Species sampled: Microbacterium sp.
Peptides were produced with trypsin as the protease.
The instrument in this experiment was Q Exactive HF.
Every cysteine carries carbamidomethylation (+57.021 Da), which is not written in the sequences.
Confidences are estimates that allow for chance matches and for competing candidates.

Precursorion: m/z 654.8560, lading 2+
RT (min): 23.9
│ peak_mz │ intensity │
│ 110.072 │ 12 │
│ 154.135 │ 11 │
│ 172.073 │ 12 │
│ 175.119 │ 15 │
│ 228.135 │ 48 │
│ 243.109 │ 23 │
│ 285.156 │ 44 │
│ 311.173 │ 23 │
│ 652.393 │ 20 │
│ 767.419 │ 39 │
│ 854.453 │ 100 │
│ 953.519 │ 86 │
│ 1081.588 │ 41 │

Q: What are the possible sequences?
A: {"LNGAVSDAAHVVR": "99%"}

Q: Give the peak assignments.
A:
854.453	y8
953.519	y9
228.135	b2
285.156	b3
1081.588	y11
767.419	y7
243.109	internal NGA
652.393	y6
175.119	y1
172.073	internal NG
110.072	immonium H

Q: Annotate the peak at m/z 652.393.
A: m/z 652.393 is assigned as y6, that is, the last 6 residues (AAHVVR), charge 1+.

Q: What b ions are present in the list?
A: b2 and b3.

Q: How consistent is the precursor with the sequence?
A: m/z calculated: 654.8546. Resulting error: +2.2 ppm.

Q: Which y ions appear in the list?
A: y1, y6, y7, y8, y9 and y11.